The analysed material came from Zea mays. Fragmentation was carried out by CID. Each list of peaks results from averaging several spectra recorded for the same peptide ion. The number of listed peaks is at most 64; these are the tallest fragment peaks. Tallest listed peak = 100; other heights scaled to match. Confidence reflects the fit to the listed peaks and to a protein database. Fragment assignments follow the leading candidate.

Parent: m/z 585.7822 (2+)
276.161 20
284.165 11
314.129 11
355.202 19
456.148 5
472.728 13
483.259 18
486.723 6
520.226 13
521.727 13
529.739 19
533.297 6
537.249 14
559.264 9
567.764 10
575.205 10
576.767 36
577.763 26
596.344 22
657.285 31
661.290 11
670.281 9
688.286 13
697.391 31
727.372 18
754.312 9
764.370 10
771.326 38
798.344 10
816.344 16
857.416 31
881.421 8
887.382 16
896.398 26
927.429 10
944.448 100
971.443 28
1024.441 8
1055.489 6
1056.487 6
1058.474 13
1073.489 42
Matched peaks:
m/z 284.165: y2+
m/z 355.202: y3+
m/z 483.259: y4+
m/z 596.344: y5+
m/z 697.391: y6+
m/z 857.416: y7+
m/z 944.448: y8+
m/z 472.728: y8++
m/z 1073.489: y9+
m/z 537.249: y9++
m/z 314.129: b3+
m/z 575.205: b5+
m/z 688.286: b6+
m/z 816.344: b7+
m/z 887.382: b8+
m/z 1024.441: b9+
m/z 927.429: y8-NH3+
m/z 1055.489: y9-H2O+
m/z 456.148: b4-H2O+
m/z 670.281: b6-H2O+
m/z 576.767: precursor-H2O++
m/z 1056.487: y9-H2O+ iso1
Top hit: PESC(+57.02)TLQAHK, near certain
Elemental formula: C48H79N15O17S | Calculated monoisotopic mass: 1169.5499 Da | Explained intensity: 58%